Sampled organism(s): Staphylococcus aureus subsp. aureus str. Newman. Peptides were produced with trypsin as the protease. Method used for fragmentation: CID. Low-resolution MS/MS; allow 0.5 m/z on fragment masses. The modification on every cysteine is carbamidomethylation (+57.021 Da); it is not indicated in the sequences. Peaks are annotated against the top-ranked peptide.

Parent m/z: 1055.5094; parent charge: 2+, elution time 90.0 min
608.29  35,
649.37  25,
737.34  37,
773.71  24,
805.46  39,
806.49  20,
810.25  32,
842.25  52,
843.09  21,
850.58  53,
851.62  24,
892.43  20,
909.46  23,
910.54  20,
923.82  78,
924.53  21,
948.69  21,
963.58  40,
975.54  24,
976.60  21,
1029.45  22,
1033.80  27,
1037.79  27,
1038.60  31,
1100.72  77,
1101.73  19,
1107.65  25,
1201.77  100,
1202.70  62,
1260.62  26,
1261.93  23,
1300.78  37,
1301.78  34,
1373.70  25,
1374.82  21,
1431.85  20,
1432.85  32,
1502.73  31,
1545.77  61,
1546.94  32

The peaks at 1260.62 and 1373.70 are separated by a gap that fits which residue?
Observed 113.08, residue mass 113.08, matched to leucine or isoleucine (L/I).

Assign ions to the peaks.
608.29 → y5
737.34 → y6
850.58 → y7
963.58 → y8
1100.72 → y9
1201.77 → y10
1300.78 → y11
1431.85 → y12
1545.77 → y13
773.71 → y13²⁺
842.25 → y14²⁺
923.82 → y15²⁺
810.25 → b6
909.46 → b7
1260.62 → b10
1373.70 → b11
1502.73 → b12
892.43 → b7-NH3
851.62 → y7 M+1
1101.73 → y9 M+1
1202.70 → y10 M+1
1301.78 → y11 M+1
1374.82 → b11 M+1
1546.94 → y13 M+1

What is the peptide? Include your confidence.
* TYYHNMVTHLLEAAYQR - 0.99

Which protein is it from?
Oligopeptidase F (pepF, A0A0H3KGB8), residues 450 to 466.

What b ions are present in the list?
b6, b7, b10, b11 and b12.